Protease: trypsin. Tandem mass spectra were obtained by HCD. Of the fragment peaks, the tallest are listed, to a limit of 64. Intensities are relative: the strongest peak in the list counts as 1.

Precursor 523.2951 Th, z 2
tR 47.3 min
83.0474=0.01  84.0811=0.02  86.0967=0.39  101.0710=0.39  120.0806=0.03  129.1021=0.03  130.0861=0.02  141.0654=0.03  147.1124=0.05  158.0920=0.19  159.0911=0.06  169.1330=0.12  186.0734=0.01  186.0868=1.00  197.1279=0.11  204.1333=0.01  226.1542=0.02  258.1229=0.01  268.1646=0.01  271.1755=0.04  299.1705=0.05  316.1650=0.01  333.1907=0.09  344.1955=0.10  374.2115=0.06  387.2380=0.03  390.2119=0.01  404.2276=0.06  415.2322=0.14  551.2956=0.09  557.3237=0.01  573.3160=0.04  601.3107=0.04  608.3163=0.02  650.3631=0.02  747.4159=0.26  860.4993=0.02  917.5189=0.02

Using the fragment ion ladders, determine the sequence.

The neutral mass of the precursor (m/z 523.2951, 2+) is 1044.576 Da.

We read the y series from the C-terminus, starting from water plus a proton (19.018):
y1 147.1124: +128.0946 = K
y2 333.1907: +186.0783 = W
y3 404.2276: +71.0369 = A
y4 551.2956: +147.0680 = F
y5 650.3631: +99.0675 = V
y6 747.4159: +97.0528 = P
y7 860.4993: +113.0834 = L/I
y8 917.5189: +57.0196 = G
Last y -> MH+ (whole peptide): 128.06 = A with the terminal +57.02

b series from the N-terminal end, starting value H+ (1.007):
b2 186.0868: +185.0795 = possibly A + N, or G + Q (order not shown)
b3 299.1705: +113.0837 = L/I

matched_peptide = (cam)-AGIPVFAWK; calculated_mass = 1044.576 Da. The masses do not tell L from I, so that choice is not read from the ladders.

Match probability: 85%
Fragment matches: 84.0811 imm. K-NH3 | 86.0967 imm. L/I | 101.0710 a1 | 120.0806 imm. F | 129.1021 y1-H2O | 130.0861 y1-NH3 | 147.1124 y1 | 158.0920 a2 | 159.0911 imm. W | 169.1330 internal-PV-CO | 186.0868 b2 | 197.1279 internal-PV | 258.1229 internal-AW | 268.1646 internal-GIP | 271.1755 a3 | 299.1705 b3 | 316.1650 y2-NH3 | 333.1907 y2 | 344.1955 internal-PVF | 374.2115 y6 2+ | 404.2276 y3 | 415.2322 internal-PVFA | 551.2956 y4 | 601.3107 internal-PVFAW | 650.3631 y5 | 747.4159 y6 | 860.4993 y7 | 917.5189 y8